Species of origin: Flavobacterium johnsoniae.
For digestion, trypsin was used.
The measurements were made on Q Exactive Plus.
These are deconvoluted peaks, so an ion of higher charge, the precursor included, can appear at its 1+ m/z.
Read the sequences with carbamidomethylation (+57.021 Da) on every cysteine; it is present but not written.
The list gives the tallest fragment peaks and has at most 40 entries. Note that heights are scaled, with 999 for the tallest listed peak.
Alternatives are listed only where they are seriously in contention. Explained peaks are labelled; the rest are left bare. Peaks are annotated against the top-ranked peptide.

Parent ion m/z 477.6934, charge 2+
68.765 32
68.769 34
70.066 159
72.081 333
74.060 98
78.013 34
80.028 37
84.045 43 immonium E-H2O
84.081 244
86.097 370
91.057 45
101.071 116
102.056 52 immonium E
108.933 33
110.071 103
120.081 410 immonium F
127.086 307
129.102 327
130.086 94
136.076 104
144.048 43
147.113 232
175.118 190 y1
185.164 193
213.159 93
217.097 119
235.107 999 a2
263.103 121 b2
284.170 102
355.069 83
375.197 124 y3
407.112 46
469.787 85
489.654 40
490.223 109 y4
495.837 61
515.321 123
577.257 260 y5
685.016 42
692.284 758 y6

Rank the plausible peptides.
1. DFDSDAER (prob. 0.99)

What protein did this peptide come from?
Transglutaminase-like superfamily protein (SAMN05444388_105216, A0A1M5P328), residues 53 to 60.

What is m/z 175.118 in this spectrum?
m/z 175.118 is y1: the last residue (R), charge 1+.

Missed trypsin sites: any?
No.